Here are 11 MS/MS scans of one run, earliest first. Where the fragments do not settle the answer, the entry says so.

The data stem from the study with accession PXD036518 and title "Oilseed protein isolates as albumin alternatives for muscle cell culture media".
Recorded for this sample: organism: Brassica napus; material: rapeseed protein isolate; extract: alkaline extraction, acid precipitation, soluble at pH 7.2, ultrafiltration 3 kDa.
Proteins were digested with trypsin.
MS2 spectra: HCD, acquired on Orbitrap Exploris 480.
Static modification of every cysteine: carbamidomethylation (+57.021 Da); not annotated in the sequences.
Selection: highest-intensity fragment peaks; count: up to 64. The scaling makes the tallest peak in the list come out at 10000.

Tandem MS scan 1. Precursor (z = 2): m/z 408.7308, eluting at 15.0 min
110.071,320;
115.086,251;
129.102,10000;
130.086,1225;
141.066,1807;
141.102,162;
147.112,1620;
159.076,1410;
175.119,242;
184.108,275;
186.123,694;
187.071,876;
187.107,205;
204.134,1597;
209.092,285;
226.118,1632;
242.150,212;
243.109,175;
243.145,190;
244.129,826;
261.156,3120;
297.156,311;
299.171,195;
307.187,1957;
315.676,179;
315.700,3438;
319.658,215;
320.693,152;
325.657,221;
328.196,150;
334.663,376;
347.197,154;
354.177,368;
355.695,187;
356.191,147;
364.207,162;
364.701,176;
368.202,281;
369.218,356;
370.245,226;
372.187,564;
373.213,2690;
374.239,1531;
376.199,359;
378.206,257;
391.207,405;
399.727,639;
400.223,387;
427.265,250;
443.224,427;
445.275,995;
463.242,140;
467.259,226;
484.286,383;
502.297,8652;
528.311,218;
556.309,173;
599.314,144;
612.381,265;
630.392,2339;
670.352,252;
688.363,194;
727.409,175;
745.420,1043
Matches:
#1 ADKGALGGK - 0.90
PTMs: none
Molecular formula: C34H61N11O12
Precursor error: -3.8 ppm
Labelled peaks: 129.102 y1-H2O; 130.086 y1-NH3; 147.112 y1; 159.076 a2; 186.123 y2-H2O; 187.071 b2; 187.107 y2-NH3; 204.134 y2; 242.150 internal GAL; 243.145 y3-H2O; 244.129 y3-NH3; 261.156 y3; 297.156 b3-H2O; 299.171 internal GALG; 307.187 y7-NH3²⁺; 315.700 y7²⁺; 354.177 b4-H2O; 364.207 y8-H2O²⁺; 364.701 y8-NH3²⁺; 370.245 internal KGAL; 372.187 b4; 373.213 y8²⁺; 374.239 y4; 399.727 parent-H2O²⁺; 443.224 b5; 445.275 y5; 502.297 y6; 528.311 a6; 556.309 b6; 630.392 y7; 670.352 b8; 727.409 y8-H2O; 745.420 y8

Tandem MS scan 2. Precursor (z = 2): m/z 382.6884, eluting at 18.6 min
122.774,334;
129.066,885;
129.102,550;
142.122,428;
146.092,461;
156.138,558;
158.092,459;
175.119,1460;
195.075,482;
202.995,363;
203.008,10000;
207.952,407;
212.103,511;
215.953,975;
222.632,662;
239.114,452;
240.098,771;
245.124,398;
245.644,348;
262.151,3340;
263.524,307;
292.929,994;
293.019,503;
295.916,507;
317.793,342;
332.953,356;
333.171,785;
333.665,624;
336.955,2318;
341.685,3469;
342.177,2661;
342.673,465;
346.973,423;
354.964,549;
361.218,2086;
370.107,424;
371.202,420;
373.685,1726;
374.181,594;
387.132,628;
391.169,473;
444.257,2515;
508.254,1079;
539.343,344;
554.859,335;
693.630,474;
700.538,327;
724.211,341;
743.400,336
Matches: unassigned

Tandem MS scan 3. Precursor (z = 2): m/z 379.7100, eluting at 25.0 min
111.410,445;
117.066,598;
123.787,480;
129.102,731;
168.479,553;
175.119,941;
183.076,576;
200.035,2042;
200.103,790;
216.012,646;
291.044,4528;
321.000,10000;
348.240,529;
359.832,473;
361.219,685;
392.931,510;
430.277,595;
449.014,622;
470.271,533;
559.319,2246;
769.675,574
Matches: no reliable match

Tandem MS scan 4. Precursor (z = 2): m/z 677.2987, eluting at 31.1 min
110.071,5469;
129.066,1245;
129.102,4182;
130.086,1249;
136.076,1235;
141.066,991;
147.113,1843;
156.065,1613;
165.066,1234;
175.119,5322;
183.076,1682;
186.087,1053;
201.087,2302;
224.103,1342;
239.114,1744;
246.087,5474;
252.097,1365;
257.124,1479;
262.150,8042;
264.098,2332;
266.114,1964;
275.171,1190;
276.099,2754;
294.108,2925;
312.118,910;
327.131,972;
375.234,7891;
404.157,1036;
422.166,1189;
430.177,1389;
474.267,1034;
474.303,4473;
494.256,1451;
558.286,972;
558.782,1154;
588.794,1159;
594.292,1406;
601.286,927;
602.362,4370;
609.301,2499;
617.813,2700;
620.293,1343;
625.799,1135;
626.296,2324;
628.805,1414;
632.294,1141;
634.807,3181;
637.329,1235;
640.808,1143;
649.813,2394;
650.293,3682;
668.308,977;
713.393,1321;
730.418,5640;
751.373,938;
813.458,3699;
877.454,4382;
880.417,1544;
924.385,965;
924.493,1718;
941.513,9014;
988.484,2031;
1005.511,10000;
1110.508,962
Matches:
#1 ENTEENYAQGAK - 0.90
PTMs: none
Molecular formula: C55H84N16O24
Precursor error: -1.2 ppm
Labelled peaks: 129.102 y1-H2O; 130.086 y1-NH3; 136.076 immonium Y; 147.113 y1; 275.171 y3; 327.131 b3-H2O; 474.267 y5; 637.329 y6; 751.373 y7; 880.417 y8; 1110.508 y10

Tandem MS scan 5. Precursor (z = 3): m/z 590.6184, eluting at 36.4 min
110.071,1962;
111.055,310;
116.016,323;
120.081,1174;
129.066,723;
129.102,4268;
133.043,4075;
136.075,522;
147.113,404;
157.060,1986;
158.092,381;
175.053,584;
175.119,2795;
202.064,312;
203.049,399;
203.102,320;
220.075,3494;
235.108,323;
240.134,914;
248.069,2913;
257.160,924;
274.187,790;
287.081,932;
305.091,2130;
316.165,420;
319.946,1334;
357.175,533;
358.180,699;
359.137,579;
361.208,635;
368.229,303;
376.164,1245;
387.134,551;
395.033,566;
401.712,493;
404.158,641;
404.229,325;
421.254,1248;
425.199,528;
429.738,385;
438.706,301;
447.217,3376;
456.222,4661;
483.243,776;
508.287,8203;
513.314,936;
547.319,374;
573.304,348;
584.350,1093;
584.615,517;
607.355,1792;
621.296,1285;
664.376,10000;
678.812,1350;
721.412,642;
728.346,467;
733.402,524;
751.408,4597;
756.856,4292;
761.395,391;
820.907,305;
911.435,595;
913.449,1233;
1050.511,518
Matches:
#1 EKGVDFEYRDENLR - 0.99
PTMs: none
Molecular formula: C76H116N22O27
Precursor error: -2.6 ppm
Labelled peaks: 120.081 immonium F; 136.075 immonium Y; 158.092 y1-NH3; 175.119 y1; 240.134 b2-H2O; 401.712 y6²⁺; 483.243 y7²⁺; 584.615 parent-H2O³⁺; 621.296 y9²⁺; 678.812 y10²⁺; 728.346 y11²⁺; 756.856 y12²⁺; 820.907 y13²⁺

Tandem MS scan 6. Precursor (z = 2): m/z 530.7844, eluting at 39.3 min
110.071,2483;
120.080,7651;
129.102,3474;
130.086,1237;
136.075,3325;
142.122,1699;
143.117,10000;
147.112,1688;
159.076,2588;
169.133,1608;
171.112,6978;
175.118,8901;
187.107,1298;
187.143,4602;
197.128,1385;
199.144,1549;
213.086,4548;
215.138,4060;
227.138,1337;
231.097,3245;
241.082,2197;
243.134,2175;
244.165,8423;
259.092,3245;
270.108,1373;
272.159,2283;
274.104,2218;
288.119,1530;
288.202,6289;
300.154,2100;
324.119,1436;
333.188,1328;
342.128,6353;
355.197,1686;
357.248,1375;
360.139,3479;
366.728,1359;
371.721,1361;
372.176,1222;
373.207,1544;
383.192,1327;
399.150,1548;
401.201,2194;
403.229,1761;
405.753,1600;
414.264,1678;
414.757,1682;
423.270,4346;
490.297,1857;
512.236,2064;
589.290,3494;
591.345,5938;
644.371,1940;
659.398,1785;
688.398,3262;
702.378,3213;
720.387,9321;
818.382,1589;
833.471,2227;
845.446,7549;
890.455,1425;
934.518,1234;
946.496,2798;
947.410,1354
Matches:
#1 TGDVATVELR - 0.60
Labelled peaks: 159.076 b2; 175.118 y1; 274.104 b3; 288.202 y2; 688.398 y6
Further peaks fit a co-eluting peptide: RIKFNTLETTLTR (3+, m/z 531.64): 490.297 y4; 591.345 y5; 659.398 b5; 720.387 y6; 833.471 y7; 934.518 y8

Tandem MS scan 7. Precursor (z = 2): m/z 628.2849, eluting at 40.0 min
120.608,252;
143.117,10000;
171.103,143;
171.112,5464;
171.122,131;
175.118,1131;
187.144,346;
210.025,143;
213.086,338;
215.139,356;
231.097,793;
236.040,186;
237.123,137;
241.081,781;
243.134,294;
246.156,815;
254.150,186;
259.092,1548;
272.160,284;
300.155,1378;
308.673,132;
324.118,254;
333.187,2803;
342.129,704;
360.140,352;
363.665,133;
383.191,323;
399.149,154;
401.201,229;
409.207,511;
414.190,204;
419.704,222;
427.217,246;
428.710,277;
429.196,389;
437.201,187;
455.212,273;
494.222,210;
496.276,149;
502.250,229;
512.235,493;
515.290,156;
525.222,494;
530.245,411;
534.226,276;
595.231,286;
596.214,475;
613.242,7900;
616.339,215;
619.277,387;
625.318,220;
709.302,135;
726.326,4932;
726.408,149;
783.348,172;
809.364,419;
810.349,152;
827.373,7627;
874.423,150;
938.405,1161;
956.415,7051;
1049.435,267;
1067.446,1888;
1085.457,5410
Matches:
#1 AVEEYETMQR - 0.60
Labelled peaks: 143.117 a2; 171.112 b2; 175.118 y1; 213.086 internal ET-H2O; 231.097 internal ET; 241.081 internal EE-H2O; 259.092 internal EE; 272.160 a3; 300.155 b3; 401.201 a4; 414.190 y6²⁺; 429.196 b4; 534.226 y8-H2O²⁺; 619.277 parent-H2O²⁺; 809.364 y6-H2O; 810.349 y6-NH3; 827.373 y6; 938.405 y7-H2O; 956.415 y7; 1067.446 y8-H2O; 1085.457 y8

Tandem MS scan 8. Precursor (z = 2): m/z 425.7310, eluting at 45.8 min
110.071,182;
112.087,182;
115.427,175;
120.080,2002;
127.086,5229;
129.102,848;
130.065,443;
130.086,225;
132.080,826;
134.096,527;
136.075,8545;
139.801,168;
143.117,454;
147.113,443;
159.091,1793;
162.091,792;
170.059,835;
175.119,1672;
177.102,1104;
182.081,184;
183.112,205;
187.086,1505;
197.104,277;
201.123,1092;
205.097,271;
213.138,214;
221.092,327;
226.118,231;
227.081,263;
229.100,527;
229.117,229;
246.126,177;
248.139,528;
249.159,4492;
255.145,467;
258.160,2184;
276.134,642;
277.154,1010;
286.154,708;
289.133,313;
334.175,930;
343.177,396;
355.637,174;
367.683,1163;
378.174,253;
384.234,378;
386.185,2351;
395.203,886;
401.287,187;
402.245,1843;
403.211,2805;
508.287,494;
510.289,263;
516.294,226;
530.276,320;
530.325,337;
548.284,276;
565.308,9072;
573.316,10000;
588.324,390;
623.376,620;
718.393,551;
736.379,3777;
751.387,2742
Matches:
#1 VWGIGRY - 0.75
Labelled peaks: 112.087 immonium R-NH3; 136.075 immonium Y; 159.091 immonium W; 182.081 y1; 258.160 a2; 286.154 b2; 343.177 b3; 367.683 y6-NH3²⁺; 378.174 y3-NH3; 384.234 internal GIGR; 395.203 y3; 508.287 y4; 548.284 y5-NH3; 565.308 y5; 751.387 y6

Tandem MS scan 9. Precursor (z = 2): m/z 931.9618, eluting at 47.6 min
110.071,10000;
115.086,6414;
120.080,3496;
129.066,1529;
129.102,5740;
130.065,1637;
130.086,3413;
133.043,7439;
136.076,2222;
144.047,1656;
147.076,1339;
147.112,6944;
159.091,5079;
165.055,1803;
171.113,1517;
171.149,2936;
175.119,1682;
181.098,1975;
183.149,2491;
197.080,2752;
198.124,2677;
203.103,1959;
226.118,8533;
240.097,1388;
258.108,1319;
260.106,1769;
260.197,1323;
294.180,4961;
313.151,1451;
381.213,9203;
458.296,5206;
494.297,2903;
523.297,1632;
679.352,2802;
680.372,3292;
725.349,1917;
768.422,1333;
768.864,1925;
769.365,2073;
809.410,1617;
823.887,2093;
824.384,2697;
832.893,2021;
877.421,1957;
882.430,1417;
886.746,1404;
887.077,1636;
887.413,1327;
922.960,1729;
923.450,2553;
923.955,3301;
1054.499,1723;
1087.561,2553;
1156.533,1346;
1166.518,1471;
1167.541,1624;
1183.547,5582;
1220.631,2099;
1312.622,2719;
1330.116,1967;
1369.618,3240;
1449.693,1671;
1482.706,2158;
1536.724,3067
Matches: no peptide assigned

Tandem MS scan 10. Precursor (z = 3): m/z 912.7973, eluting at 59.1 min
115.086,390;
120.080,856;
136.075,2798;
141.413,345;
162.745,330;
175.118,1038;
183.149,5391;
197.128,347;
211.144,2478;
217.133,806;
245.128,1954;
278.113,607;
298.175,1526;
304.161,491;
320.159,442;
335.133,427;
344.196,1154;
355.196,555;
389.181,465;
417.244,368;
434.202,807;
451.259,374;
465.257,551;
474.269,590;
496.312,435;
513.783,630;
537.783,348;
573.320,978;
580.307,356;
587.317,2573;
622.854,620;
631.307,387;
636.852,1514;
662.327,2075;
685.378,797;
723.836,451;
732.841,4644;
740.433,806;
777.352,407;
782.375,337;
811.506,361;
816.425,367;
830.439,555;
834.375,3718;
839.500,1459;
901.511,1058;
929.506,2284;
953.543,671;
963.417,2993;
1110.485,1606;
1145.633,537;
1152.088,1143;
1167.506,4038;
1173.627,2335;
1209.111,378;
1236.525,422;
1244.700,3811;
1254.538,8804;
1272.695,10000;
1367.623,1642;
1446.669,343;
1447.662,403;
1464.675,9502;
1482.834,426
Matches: not identified

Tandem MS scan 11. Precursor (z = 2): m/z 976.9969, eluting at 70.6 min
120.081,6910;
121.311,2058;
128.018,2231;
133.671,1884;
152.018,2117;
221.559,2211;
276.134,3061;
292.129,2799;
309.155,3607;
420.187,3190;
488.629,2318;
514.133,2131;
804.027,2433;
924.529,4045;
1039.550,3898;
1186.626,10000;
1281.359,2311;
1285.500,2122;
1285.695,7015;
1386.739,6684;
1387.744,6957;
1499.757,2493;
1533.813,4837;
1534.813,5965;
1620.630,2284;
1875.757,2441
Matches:
#1 SGFQFTVFDFYNVILR - 0.90
PTMs: none
Molecular formula: C95H133N21O24
Precursor error: -2.0 ppm
Labelled peaks: 120.081 immonium F; 276.134 internal FQ; 292.129 b3; 420.187 b4; 924.529 y7; 1039.550 y8; 1186.626 y9; 1285.695 y10; 1386.739 y11; 1387.744 y11 isotope; 1533.813 y12; 1534.813 y12 isotope